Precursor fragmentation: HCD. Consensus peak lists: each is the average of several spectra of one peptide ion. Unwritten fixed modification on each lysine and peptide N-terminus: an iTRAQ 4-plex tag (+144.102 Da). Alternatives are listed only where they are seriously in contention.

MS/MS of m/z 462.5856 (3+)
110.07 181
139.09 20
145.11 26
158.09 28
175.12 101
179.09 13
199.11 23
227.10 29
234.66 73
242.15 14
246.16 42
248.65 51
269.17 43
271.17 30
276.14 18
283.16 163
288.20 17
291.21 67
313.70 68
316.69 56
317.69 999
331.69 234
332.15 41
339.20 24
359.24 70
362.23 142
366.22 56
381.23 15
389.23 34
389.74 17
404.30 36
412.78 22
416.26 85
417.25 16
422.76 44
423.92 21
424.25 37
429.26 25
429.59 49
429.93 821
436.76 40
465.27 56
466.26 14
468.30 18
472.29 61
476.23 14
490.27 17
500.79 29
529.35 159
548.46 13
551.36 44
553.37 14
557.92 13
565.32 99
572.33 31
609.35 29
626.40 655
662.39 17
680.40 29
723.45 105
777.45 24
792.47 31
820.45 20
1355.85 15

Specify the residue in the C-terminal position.
Arginine [R].

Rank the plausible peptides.
TLHS[Phospho]PPLQLR
Estimated confidence: high

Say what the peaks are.
y1 = 175.12; y2 = 288.20; y3 = 416.26; y4 = 529.35; y5 = 626.40; y5^2 = 313.70; y6 = 723.45; y6^2 = 362.23; b1 = 246.16; b2 = 359.24; b3^2 = 248.65; b4^2 = 332.15; y1-NH3 = 158.09; y2-NH3 = 271.17; y7-H3PO4 = 792.47; y8-H3PO4^2 = 465.27; b4-H3PO4 = 565.32; b4-H3PO4^2 = 283.16; b5-H3PO4^2 = 331.69; b7-H3PO4^2 = 436.76; b8-H3PO4^2 = 500.79; a3 = 468.30; p-H3PO4^3 = 429.93; int LQ = 242.15; int PLQ = 339.20; H immonium = 110.07; tag ion = 145.11